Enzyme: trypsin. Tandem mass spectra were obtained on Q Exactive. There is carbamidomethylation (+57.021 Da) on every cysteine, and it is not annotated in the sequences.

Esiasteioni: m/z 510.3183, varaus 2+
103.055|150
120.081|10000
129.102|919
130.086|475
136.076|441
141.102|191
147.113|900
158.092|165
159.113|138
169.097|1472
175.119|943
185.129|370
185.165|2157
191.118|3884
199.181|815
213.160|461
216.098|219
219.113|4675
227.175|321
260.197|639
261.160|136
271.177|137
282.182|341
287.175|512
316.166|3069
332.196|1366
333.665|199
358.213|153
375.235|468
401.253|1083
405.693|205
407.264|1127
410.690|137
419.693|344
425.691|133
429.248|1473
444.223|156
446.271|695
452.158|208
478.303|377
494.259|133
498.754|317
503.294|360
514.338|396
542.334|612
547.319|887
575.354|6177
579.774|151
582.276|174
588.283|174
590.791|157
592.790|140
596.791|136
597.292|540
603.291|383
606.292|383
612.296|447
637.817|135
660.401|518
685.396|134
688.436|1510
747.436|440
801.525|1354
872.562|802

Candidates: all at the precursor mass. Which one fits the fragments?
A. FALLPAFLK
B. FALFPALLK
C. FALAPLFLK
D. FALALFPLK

A, i.e. FALLPAFLK.

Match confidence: confident
Identified fragments: 147.11 [y1 +K], 260.20 [y2 +L], 407.26 [y3 +F], 478.30 [y4 +A], 575.35 [y5 +P], 688.44 [y6 +L], 801.53 [y7 +L], 872.56 [y8 +A], 219.11 [b2 +FA], 332.20 [b3 +L], 542.33 [b5 +LP], 129.10 [y1-H2O], 130.09 [y1-NH3], 191.12 [a2], 514.34 [a5], 141.10 [internal PA-CO], 169.10 [internal PA], 185.13 [internal AL], 199.18 [internal LL-CO], 227.18 [internal LL], 261.16 [internal FL], 282.18 [internal LPA], 316.17 [internal PAF], 429.25 [internal LPAF], 120.08 [imm F]